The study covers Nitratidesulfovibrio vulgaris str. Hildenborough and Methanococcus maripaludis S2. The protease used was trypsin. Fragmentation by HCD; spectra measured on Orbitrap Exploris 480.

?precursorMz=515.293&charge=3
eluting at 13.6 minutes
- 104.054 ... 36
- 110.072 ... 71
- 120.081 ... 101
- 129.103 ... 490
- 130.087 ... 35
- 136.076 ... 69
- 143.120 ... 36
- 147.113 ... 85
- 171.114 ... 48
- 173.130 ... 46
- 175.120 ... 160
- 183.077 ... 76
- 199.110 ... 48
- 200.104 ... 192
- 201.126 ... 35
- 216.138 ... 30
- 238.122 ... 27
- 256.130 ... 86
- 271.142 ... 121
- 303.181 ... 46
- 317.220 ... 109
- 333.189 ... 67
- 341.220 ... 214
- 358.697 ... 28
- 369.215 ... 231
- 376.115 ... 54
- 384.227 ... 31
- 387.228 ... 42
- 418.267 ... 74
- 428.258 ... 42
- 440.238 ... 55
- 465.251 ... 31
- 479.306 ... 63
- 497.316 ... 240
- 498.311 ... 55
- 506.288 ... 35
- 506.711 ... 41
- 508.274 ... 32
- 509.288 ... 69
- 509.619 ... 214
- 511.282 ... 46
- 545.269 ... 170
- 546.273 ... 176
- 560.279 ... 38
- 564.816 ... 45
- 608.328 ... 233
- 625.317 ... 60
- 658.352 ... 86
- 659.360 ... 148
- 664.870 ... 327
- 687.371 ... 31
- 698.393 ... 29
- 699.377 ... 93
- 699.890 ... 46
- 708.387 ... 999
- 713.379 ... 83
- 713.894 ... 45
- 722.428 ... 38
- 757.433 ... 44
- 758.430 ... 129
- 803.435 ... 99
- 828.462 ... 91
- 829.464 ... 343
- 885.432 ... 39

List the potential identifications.
1) KSLSLLGEREQQR (99%)

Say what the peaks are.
[(175.120, "y1"), (199.110, "b2-NH3"), (216.138, "b2"), (303.181, "y2"), (341.220, "b7-H2O²⁺"), (358.697, "y5²⁺"), (508.274, "y8²⁺"), (509.288, "parent-H2O³⁺"), (509.619, "parent-NH3³⁺"), (560.279, "y4"), (564.816, "y9²⁺"), (608.328, "y10²⁺"), (664.870, "y11²⁺"), (699.377, "y12-H2O²⁺"), (708.387, "y12²⁺"), (885.432, "y7-NH3")]

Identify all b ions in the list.
b2.

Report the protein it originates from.
PBS lyase HEAT domain protein repeat-containing protein (DVU_2077, Q72AC0, Nitratidesulfovibrio vulgaris), residues 249 to 261.